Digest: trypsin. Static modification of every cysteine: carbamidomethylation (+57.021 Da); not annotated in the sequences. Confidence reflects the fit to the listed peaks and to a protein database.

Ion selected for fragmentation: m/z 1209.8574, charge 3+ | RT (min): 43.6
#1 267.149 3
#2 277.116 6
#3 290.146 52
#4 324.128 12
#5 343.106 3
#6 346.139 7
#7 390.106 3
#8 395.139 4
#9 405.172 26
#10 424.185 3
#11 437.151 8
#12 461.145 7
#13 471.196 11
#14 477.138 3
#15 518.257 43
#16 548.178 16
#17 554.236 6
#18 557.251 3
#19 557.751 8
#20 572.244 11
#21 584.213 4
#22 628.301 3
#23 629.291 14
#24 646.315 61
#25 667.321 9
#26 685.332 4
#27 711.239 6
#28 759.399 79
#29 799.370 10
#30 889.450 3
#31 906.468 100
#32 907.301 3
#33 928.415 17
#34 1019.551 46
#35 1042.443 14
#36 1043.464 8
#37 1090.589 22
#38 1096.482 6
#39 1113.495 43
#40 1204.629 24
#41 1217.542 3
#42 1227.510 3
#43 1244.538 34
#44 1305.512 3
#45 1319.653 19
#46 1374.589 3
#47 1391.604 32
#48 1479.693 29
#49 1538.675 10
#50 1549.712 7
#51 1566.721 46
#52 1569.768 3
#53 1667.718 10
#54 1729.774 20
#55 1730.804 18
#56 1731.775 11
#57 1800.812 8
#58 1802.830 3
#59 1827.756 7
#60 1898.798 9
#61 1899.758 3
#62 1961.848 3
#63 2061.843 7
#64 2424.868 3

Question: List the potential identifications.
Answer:
1. DAHFTLNENAMFFECAYSCDNALFLQLDDR (confidence 0.99)

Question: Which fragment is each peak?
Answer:
290.146,y2
405.172,y3
518.257,y4
646.315,y5
759.399,y6
906.468,y7
1019.551,y8
1090.589,y9
1204.629,y10
1319.653,y11
1479.693,y12
1566.721,y13
1729.774,y14
1800.812,y15
324.128,b3
471.196,b4
572.244,b5
685.332,b6
799.370,b7
928.415,b8
1113.495,b10
557.251,b10²⁺
1244.538,b11
1391.604,b12
1538.675,b13
1667.718,b14
1827.756,b15
1898.798,b16
2061.843,b17
628.301,y5-H2O
629.291,y5-NH3
889.450,y7-NH3
554.236,b5-H2O
667.321,b6-H2O
1227.510,b11-NH3
1374.589,b12-NH3
277.116,internal-FE
390.106,internal-CDN
395.139,internal-CAY
424.185,internal-FFE
437.151,internal-FEC
461.145,internal-CDNA
477.138,internal-SCDN
584.213,internal-FFEC

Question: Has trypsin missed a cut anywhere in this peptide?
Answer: No site was missed.

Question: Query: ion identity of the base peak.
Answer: Identity of m/z 906.468: y7 - the last 7 residues (FLQLDDR), charge 1+.

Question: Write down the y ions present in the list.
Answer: y2, y3, y4, y5, y6, y7, y8, y9, y10, y11, y12, y13, y14 and y15.

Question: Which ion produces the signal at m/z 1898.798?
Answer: m/z 1898.798: b16, the first 16 residues (DAHFTLNENAMFFECA), charge 1+.